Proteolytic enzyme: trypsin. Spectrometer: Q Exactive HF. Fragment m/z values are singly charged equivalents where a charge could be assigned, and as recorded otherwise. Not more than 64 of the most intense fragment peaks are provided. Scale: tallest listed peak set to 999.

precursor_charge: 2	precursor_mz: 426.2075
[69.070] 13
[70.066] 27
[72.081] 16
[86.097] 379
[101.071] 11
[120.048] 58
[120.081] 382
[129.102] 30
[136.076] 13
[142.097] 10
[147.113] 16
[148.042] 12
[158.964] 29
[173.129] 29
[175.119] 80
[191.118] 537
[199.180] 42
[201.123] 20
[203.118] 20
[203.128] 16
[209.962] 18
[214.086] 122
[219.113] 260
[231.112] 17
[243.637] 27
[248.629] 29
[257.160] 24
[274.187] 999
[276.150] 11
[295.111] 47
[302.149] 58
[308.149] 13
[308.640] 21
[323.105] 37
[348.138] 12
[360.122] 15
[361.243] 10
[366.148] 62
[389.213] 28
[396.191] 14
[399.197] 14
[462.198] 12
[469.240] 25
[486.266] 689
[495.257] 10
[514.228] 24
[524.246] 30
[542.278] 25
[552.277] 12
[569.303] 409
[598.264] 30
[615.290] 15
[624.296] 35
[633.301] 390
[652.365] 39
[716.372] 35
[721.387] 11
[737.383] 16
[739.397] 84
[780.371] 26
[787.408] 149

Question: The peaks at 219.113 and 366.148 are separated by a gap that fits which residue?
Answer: Spacing 147.035 -> methionine (M) with oxidation, residue mass 147.035.

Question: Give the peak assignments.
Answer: 175.119 y(1), 274.187 y(2), 389.213 y(3), 486.266 y(4), 243.637 y(4)^2, 633.301 y(5), 780.371 y(6), 219.113 b(2), 366.148 b(3), 257.160 y(2)-NH3, 469.240 y(4)-NH3, 569.303 y(5)-CH4SO, 615.290 y(5)-H2O, 308.149 y(5)-H2O^2, 308.640 y(5)-NH3^2, 716.372 y(6)-CH4SO, 302.149 b(3)-CH4SO, 348.138 b(3)-H2O, 514.228 b(5)-CH4SO, 191.118 a(2), 295.111 FM[+15.9949] internal, 360.122 M[+15.9949]PD internal, 70.066 imm P, 72.081 imm V, 120.081 imm F

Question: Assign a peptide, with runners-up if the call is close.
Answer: AFM[+15.9949]PDVR
How sure: firm

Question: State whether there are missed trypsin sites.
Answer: None.